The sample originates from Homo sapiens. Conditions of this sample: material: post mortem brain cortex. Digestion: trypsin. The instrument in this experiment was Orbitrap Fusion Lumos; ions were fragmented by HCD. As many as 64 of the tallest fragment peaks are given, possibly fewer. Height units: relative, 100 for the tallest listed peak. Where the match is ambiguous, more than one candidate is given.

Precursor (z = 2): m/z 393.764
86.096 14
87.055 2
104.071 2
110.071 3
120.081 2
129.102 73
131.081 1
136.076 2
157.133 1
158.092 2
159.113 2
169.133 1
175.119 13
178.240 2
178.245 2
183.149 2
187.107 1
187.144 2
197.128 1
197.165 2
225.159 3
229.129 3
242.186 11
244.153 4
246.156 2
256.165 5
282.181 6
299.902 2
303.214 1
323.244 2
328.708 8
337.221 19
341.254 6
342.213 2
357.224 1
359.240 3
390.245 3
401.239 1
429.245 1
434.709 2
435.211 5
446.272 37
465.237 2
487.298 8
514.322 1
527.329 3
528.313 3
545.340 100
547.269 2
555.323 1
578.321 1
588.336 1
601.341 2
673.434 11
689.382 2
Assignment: LKVSLAR (high, 99%)
PTMs: none
Calculated monoisotopic mass: 785.5123 Da
Intensity explained: 62%
Bonds covered: 6 of 6
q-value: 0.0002
Measured neutral mass: 785.513 Da
Residues the ladder does not order: none
Fragment assignments: imm L/I 86.096, y1-NH3 158.092, internal VS-CO 159.113, y1 175.119, internal VS 187.107, b2-NH3 225.159, y2-NH3 229.129, b2 242.186, y2 246.156, b3-H2O 323.244, y6-NH3++ 328.708, y6++ 337.221, b3 341.254, y3-NH3 342.213, y3 359.240, y4-NH3 429.245, y4 446.272, y5-H2O 527.329, y5-NH3 528.313, y5 545.340, y6 673.434